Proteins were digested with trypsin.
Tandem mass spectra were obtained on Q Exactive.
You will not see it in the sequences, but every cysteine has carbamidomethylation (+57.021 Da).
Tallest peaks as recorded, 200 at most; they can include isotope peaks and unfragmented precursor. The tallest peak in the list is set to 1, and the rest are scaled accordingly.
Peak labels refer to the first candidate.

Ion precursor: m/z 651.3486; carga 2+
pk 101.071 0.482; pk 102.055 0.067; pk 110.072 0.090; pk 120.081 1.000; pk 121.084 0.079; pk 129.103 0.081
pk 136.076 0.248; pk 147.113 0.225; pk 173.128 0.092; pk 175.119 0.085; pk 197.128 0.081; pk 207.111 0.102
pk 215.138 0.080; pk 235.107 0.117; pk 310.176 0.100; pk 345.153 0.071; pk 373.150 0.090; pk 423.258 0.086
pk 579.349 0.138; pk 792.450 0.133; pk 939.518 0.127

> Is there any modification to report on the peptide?
None.

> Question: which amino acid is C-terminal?
Lysine [K].

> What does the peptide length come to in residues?
It contains 11 residues.

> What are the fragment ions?
  101.071 imm Q
  120.081 imm F
  121.084 imm F M+1
  129.103 y1-H2O
  136.076 imm Y
  147.113 y1
  207.111 a2
  235.107 b2
  310.176 y2
  345.153 b3-H2O
  423.258 y3
  579.349 y5
  792.450 y7
  939.518 y8

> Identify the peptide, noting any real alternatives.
{"FSQFNVGVLYK": "very strong"}

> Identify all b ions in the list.
b2.

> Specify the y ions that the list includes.
y1, y2, y3, y5, y7 and y8.

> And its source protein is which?
Uncharacterized protein (THAPSDRAFT_25918, B8BQH4, Thalassiosira pseudonana), residues 175 to 185.